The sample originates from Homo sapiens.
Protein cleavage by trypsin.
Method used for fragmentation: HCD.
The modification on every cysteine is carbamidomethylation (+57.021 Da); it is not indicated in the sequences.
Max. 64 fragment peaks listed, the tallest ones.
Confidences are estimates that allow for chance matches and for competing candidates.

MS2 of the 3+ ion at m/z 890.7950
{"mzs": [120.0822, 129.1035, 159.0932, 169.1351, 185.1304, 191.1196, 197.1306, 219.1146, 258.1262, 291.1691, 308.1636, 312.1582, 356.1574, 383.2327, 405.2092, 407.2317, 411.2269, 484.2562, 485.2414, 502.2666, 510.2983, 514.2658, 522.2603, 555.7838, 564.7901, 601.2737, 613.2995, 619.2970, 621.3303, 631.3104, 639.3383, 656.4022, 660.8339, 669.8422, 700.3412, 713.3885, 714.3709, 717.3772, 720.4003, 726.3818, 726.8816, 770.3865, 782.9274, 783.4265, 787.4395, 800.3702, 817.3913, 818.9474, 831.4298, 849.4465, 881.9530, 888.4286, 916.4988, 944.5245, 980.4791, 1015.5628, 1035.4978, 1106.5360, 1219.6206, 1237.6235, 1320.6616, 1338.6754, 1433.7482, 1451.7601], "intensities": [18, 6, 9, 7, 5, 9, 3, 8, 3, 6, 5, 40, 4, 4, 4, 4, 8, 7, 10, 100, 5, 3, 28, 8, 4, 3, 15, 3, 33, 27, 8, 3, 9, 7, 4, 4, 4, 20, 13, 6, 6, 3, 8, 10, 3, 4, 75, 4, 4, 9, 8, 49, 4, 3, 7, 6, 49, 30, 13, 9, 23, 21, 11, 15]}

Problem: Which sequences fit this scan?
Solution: [Gln->pyro-Glu]-QVPVDVVEMKETIIAFAWEPNGSK 0.99

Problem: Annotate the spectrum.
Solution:
mz,ion
120.0822,Imm-F
129.1035,y1-H2O
159.0932,Imm-W
169.1351,int VP-CO
185.1304,int IA
191.1196,int AF-CO
197.1306,int VP
219.1146,int AF
258.1262,int AW
291.1691,y3
308.1636,b3
312.1582,int PVD
356.1574,int PNGS
405.2092,y4
407.2317,b4
411.2269,int VPVD
484.2562,y5-H2O
485.2414,y5-NH3
502.2666,y5
510.2983,int PVDVV
522.2603,b5
613.2995,y6-H2O
621.3303,b6
631.3104,y6
639.3383,int PVDVVE
660.8339,b12-H2O++
669.8422,b12++
717.3772,y13++
720.4003,b7
726.3818,b13++
726.8816,b13++ iso1
782.9274,b14++
783.4265,b14++ iso1
800.3702,y7-NH3
817.3913,y7
831.4298,b8-H2O
849.4465,b8
888.4286,y8
980.4791,b9
1035.4978,y9
1106.5360,y10
1219.6206,y11
1237.6235,b11
1320.6616,b12-H2O
1338.6754,b12
1433.7482,y13
1451.7601,b13

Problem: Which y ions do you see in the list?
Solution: y3, y4, y5, y6, y7, y8, y9, y10, y11 and y13.

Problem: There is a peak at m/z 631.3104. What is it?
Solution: The signal at m/z 631.3104 is annotated y6: the last 6 residues (EPNGSK), charge 1+.

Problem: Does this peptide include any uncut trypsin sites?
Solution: 1 altogether: after K10.